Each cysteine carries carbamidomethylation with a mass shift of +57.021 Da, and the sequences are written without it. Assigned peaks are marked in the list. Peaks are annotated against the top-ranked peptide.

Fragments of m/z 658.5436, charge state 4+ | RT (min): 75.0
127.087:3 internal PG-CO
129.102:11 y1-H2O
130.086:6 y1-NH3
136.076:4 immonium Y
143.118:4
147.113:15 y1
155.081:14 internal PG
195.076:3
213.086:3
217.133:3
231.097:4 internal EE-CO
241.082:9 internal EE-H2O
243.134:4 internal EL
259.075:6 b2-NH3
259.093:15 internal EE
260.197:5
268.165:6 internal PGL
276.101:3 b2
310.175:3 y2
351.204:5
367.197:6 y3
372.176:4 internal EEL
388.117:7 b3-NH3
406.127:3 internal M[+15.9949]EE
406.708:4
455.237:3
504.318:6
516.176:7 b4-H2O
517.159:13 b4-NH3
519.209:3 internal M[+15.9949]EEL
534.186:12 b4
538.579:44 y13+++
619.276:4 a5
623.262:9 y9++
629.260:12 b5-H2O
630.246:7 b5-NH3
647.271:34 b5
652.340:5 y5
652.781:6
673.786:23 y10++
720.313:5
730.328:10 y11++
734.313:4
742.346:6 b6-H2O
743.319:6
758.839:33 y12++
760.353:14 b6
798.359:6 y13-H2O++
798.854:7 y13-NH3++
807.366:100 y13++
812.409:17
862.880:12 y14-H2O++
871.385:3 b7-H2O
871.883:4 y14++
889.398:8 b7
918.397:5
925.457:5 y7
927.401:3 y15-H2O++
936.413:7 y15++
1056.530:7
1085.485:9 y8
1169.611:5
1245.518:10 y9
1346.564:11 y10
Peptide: QM[+15.9949]EELIEEPGLTCCICREGYK
Estimated probability: 99%
PTMs: oxidation on M2
Chemical formula: C108H175N29O39S4
Monoisotopic mass: 2630.1485 Da
Precursor error: -1.2 ppm
Share of listed intensity explained: 85%
Residues the ladder does not order: Q1-M2, I15-C16, R17-E18

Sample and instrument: enzyme=trypsin. MS2 spectra: HCD, acquired on Orbitrap Exploris 480.